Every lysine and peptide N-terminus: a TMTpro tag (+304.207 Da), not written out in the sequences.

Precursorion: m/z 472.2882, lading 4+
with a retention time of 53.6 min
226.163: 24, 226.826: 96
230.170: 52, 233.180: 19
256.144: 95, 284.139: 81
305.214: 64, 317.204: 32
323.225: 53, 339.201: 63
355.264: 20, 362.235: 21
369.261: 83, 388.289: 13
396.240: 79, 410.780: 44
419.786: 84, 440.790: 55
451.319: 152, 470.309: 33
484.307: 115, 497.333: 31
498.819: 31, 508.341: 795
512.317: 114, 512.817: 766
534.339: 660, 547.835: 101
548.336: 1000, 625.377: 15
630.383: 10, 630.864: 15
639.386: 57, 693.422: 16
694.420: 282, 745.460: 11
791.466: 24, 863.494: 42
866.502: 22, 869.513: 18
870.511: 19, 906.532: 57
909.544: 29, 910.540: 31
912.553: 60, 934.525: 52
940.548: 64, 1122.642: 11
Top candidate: KTEGAPWGK
Reliability: 0.99
PTMs: only the fixed ones | Chemical formula: C68[13C]21H143N15[15N]6O22 | Monoisotopic mass: 1885.1243 Da | Intensity explained: 67% | Backbone bonds with an ion: 8 of 8 | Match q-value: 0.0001 | Protein: ABC-type Dipeptide transport protein, periplasmic (dppA, Q6MQU9) | Protein positions: 263-271 | Neutral mass: 1885.124 Da
Fragment assignments:
| m/z | ion |
|---|---|
| 451.32 | y1 |
| 226.16 | y1 2+ |
| 508.34 | y2 |
| 694.42 | y3 |
| 791.47 | y4 |
| 396.24 | y4 2+ |
| 369.26 | b1 2+ |
| 419.79 | b2 2+ |
| 484.31 | b3 2+ |
| 512.82 | b4 2+ |
| 548.34 | b5 2+ |
| 339.20 | y3-NH3 2+ |
| 410.78 | b2-H2O 2+ |
| 256.14 | PW-CO internal |
| 284.14 | PW internal |
| 305.21 | cleaved tag |

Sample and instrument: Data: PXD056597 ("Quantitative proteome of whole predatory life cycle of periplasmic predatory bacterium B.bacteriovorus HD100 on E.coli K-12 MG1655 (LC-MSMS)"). Organism(s): Bdellovibrio bacteriovorus HD100. Recorded for this sample: strain: HD100 and K-12 MG1655; material: cell pellet; genotype: wild type; medium: Ca/HEPES buffer. Proteolysis: trypsin. The instrument used was Orbitrap Fusion Lumos.